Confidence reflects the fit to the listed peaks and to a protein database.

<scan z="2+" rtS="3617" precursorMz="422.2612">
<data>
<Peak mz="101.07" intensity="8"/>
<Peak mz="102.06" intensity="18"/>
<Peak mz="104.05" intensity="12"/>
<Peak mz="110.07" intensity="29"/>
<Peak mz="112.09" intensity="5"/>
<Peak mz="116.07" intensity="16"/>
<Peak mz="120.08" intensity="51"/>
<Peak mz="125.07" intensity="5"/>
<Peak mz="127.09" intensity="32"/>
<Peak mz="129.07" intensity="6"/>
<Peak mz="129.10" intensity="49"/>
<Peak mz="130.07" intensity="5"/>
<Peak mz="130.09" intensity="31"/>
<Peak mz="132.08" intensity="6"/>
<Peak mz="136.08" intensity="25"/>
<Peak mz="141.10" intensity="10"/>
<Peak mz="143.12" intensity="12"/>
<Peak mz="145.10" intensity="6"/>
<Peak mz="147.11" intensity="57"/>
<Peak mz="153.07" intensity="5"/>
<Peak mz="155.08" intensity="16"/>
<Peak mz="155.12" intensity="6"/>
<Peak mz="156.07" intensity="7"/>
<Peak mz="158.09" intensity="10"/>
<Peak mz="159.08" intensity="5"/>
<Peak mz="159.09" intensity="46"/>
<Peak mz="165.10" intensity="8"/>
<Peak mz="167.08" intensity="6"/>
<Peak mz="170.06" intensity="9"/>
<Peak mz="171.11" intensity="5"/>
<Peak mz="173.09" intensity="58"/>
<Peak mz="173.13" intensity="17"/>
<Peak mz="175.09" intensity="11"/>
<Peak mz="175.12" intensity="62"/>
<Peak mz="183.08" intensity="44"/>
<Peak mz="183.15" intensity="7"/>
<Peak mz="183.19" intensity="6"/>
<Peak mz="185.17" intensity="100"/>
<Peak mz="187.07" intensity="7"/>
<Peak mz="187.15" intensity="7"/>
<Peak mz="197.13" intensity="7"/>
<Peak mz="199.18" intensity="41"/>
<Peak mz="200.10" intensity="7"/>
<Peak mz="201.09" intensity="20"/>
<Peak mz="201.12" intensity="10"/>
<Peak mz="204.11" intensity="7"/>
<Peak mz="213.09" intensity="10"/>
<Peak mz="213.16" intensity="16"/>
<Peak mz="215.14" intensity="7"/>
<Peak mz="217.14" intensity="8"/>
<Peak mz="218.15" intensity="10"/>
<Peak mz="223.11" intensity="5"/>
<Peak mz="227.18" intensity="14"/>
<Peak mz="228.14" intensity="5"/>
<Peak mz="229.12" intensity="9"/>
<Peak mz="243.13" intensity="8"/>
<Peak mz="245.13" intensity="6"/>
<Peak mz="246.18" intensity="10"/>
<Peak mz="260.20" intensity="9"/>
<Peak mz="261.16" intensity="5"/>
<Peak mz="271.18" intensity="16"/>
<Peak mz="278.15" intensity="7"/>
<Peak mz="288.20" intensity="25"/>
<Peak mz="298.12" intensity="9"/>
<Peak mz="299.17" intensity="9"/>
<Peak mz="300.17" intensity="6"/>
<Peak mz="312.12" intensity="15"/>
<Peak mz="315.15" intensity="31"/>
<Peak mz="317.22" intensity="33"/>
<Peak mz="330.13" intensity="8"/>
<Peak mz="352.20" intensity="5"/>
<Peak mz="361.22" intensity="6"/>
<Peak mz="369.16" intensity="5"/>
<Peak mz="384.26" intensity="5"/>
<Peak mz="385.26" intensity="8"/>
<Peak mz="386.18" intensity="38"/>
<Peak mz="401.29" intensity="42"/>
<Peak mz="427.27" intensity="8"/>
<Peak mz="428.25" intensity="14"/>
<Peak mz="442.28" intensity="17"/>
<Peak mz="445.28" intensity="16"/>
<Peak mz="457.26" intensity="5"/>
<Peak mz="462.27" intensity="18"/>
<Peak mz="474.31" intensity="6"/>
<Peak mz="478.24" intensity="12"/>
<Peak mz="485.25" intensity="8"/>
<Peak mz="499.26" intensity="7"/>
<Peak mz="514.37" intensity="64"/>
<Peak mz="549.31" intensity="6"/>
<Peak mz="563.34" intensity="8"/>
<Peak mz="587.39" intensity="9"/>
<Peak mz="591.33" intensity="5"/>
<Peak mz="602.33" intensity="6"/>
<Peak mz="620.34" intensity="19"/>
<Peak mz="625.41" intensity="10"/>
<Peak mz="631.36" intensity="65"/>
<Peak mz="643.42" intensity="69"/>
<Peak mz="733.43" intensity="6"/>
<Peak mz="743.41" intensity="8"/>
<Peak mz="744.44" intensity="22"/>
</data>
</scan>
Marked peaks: [(101.07, "Imm-Q"), (129.10, "y1-18"), (130.09, "y1-17"), (147.11, "y1"), (159.09, "Imm-W"), (185.17, "a2"), (213.16, "b2"), (246.18, "y2"), (299.17, "internal-QAV"), (317.22, "y3"), (386.18, "internal-WQA"), (427.27, "y4-18"), (428.25, "y4-17"), (445.28, "y4"), (485.25, "internal-WQAV"), (631.36, "y5"), (744.44, "y6")]
Candidate peptides:
1) VLWQAVK - near certain
Mods: none; Formula: C41H66N10O9; Precursor mass error: +7.6 ppm; Intensity explained: 31%; Cleavages seen: 6 of 6; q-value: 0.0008; Species: Candida albicans; Order taken from the database: none

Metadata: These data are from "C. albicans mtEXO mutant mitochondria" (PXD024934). The sample was obtained from Candida albicans. Recorded for this sample: material: isolated mitochondria; extract: FASP trypsin digest. Enzyme: trypsin. Instrument: LTQ Orbitrap Elite; fragmentation: HCD.